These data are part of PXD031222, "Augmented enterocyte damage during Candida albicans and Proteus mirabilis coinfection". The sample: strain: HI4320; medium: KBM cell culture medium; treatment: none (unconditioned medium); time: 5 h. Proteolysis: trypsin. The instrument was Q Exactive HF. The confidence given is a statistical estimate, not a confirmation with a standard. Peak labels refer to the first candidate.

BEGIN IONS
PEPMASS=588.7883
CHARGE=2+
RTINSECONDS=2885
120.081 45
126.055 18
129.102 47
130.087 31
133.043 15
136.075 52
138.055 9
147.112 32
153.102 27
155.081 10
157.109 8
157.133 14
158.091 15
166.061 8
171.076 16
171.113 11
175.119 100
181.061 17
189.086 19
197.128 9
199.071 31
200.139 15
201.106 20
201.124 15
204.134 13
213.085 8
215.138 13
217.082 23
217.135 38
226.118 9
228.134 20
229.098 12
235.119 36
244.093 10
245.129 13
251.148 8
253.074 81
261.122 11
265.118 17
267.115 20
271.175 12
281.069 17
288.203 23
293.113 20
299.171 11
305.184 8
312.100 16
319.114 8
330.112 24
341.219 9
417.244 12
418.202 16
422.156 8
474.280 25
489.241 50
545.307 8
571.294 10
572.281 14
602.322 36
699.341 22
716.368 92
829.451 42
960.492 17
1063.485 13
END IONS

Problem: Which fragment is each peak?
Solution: 175.12 -> y_1, 418.20 -> y_3, 489.24 -> y_4, 602.32 -> y_5, 716.37 -> y_6, 829.45 -> y_7, 960.49 -> y_8, 217.08 -> b_2, 157.11 -> y_1-H2O, 158.09 -> y_1-NH3, 699.34 -> y_6-NH3, 199.07 -> b_2-H2O, 330.11 -> b_3-H2O, 189.09 -> a_2, 299.17 -> NLA internal, 341.22 -> INL internal

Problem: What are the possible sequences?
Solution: ESMINLANER [very high, 99%]

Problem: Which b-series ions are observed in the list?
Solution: b2.